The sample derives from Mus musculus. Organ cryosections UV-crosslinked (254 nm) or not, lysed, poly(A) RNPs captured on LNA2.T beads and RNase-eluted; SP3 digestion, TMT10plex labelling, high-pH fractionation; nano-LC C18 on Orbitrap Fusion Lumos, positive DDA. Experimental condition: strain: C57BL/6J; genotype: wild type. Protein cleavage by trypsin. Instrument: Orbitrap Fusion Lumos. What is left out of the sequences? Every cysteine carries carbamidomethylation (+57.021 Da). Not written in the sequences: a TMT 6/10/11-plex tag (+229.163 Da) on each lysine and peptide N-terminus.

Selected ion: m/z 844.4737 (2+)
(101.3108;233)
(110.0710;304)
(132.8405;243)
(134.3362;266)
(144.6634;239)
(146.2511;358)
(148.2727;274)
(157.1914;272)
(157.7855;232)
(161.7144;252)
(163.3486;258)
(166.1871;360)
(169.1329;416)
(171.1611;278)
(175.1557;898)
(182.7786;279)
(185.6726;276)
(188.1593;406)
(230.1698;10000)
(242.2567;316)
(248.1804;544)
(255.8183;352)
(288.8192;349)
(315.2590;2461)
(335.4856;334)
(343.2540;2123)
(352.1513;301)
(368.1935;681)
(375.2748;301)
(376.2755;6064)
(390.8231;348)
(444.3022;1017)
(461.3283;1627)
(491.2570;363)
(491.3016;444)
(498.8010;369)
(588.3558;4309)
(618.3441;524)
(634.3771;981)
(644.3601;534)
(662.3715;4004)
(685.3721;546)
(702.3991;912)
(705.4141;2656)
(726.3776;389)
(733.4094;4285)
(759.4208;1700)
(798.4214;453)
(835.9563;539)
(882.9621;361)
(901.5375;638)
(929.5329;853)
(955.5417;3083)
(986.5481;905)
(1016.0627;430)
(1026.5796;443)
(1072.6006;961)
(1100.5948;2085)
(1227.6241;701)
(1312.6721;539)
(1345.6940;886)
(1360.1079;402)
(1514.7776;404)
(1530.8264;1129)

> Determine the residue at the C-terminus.
K (lysine).

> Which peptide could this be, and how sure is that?
ITW(+31.99)APVGNPDK [90%]

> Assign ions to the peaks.
230.1698: tag ion
315.2590: a1
343.2540: b1
368.1935: int(PVGN)
376.2755: y1
444.3022: b2
491.3016: y2
588.3558: y3
634.3771: a3
644.3601: b3-H2O
662.3715: b3
685.3721: y4-NH3
702.3991: y4
705.4141: a4
733.4094: b4
759.4208: y5
835.9563: precursor-NH3(2+)
901.5375: a6
929.5329: b6
955.5417: y7
986.5481: b7
1026.5796: y8
1072.6006: a8
1100.5948: b8
1227.6241: y9-NH3
1312.6721: b10
1345.6940: y10

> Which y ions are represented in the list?
y1, y2, y3, y4, y5, y7, y8 and y10.

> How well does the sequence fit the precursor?
That is an error of -1.1 ppm, since the calculated m/z is 844.4746.

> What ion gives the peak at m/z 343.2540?
Identity of m/z 343.2540: b1 - the first residue (I), charge 1+.

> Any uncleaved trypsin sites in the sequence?
There are none.